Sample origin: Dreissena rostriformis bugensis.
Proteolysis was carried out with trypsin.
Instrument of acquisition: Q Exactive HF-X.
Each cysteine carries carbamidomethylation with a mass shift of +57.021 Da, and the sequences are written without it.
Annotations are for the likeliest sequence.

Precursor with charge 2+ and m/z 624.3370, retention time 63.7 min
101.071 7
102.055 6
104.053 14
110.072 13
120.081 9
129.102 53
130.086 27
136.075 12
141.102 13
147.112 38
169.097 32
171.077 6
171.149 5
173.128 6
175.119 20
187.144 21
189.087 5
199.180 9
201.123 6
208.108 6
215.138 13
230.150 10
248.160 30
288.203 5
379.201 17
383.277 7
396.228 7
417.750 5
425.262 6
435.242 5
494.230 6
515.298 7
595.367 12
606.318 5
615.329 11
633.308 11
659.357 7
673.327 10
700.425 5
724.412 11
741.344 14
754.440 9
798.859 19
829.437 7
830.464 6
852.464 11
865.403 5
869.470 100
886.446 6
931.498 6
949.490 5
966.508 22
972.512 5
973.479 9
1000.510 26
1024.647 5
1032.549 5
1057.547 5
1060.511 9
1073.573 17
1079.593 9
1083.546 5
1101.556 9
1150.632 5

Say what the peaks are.
147.112	y1 +K
248.160	y2 +T
379.201	y3 +M
494.230	y4 +D
865.403	y7 +LEE
383.277	b3 +LIR
754.440	b6 +LEE
869.470	b7 +D
435.242	b7²⁺
1000.510	b8 +M
1101.556	b9 +T
129.102	y1-H2O
130.086	y1-NH3
230.150	y2-H2O
1083.546	b9-H2O
199.180	a2
972.512	a8
615.329	parent-H2O²⁺
102.055	imm(E)
104.053	imm(M)

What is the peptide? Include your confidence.
- LIRLEEDMTK | confident

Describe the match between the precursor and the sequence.
Taking 624.3368 as the calculated m/z, the error equals +0.3 ppm.